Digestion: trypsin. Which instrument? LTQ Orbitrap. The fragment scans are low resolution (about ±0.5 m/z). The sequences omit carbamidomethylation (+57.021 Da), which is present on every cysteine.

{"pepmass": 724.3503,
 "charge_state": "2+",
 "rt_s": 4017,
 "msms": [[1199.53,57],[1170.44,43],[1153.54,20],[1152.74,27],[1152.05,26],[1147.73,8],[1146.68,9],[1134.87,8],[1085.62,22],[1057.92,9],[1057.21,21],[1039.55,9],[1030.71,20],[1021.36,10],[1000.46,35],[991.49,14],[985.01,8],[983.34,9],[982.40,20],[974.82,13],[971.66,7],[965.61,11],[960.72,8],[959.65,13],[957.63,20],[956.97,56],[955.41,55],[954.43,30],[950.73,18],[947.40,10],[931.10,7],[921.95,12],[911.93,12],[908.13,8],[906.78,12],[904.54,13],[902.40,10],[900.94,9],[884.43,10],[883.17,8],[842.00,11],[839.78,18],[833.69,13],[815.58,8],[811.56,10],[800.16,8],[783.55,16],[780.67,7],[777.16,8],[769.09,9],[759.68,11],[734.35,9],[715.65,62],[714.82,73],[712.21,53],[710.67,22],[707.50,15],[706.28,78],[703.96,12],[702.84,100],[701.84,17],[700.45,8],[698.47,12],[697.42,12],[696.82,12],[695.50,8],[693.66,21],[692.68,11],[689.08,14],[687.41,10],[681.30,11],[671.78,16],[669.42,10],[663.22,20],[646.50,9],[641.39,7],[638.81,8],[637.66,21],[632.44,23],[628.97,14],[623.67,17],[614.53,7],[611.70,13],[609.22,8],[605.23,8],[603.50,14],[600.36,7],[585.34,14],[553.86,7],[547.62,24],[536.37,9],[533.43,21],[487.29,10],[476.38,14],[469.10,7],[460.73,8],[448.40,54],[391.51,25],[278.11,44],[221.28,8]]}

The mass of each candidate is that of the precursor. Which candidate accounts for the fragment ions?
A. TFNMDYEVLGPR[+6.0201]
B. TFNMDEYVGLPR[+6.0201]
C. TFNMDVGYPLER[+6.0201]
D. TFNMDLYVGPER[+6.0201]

B

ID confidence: 0.99
Peaks accounted for:
y2+ 278.11
y3+ 391.51
y4+ 448.40
y6+ 710.67
y8+ 954.43
y9+ 1085.62
y10+ 1199.53
y10++ 600.36
b5+ 609.22
b8+ 1000.46
b10+ 1170.44
b4-H2O+ 476.38
b7-NH3+ 884.43
b8-H2O+ 982.40
b9-H2O+ 1039.55
a2+ 221.28
b8-H2O+ iso1 983.34